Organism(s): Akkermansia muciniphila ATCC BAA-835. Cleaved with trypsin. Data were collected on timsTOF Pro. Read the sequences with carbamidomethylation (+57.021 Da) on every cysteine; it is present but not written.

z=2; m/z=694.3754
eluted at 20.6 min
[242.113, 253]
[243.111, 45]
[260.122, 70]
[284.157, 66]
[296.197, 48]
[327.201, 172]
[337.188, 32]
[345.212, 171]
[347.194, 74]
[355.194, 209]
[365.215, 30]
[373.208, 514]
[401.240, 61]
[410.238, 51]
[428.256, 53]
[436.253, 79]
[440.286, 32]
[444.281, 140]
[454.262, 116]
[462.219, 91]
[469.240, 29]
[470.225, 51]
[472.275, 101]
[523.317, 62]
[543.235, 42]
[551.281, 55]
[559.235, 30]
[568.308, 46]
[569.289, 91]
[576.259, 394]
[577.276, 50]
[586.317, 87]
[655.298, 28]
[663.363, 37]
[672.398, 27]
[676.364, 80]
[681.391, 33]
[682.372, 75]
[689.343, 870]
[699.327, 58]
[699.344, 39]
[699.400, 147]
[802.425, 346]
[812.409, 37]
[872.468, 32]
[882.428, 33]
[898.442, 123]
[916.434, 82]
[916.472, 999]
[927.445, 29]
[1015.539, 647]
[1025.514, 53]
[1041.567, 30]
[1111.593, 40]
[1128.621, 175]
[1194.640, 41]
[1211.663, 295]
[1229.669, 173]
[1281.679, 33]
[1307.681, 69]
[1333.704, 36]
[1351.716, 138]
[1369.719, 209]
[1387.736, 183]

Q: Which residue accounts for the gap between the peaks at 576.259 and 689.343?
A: That is a gap of 113.084, so it matches leucine or isoleucine (L/I) (residue mass 113.084).

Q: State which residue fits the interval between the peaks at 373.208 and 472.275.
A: Gap of 99.067 observed, consistent with residue mass 99.068 for valine (V).

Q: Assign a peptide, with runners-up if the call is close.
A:
#1 ASTLVNLLNDAEK | high

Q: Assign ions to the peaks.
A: b3-H2O (242.113), b3 (260.122), internal-LVN (327.201), a4 (345.212), y3 (347.194), b4-H2O (355.194), b4 (373.208), internal-STLV (401.240), internal-LVNL (440.286), a5 (444.281), b5-H2O (454.262), y4 (462.219), b5 (472.275), y5-NH3 (559.235), b6-H2O (568.308), b6-NH3 (569.289), y5 (576.259), b6 (586.317), b7-H2O (681.391), b7-NH3 (682.372), y6 (689.343), b7 (699.400), y7 (802.425), y8 (916.472), y9 (1015.539), b10 (1041.567), y10-NH3 (1111.593), y10 (1128.621), y11-H2O (1211.663), y11 (1229.669), precursor (1387.736)

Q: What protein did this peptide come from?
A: Tetratricopeptide repeat protein (Amuc_0965, B2UQR2), residues 570 to 582.

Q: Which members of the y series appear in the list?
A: y3, y4, y5, y6, y7, y8, y9, y10 and y11.

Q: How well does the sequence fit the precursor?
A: By calculation the m/z is 694.3750, which means an error of +0.6 ppm.